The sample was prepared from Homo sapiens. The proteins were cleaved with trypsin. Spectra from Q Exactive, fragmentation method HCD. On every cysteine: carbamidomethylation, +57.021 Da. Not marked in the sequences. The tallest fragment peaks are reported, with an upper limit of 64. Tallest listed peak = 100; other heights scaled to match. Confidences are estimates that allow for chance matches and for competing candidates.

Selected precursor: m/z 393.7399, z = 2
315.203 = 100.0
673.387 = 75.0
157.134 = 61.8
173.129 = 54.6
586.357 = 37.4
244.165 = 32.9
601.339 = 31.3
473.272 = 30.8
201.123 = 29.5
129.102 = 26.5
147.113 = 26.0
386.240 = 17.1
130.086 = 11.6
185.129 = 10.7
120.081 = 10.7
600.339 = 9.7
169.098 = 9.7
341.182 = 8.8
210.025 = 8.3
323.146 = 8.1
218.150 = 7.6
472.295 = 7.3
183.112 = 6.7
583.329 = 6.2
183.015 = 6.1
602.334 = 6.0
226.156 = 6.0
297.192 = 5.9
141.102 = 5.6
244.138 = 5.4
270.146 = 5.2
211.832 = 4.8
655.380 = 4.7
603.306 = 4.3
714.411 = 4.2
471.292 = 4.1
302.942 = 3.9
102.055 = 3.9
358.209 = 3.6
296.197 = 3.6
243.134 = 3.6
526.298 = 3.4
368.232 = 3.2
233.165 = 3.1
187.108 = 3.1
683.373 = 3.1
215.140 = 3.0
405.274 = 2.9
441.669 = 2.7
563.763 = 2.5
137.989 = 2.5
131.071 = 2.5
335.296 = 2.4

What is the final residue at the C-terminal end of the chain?
Residue: lysine (K).

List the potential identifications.
ISLSAPAK 99%

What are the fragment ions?
315.203: y3
673.387: y7
173.129: a2
586.357: y6
473.272: y5
201.123: b2
129.102: y1-18
147.113: y1
386.240: y4
130.086: y1-17
169.098: int AP
218.150: y2
183.112: b2-18
297.192: y3-18
141.102: int AP-28
655.380: y7-18
296.197: b3-18
368.232: y4-18

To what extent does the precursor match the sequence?
Compared with the calculated m/z (393.7396), the error amounts to +0.7 ppm.

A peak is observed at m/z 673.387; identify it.
m/z 673.387 is assigned as y7, that is, the last 7 residues (SLSAPAK), charge 1+.

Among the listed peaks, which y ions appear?
y1, y2, y3, y4, y5, y6 and y7.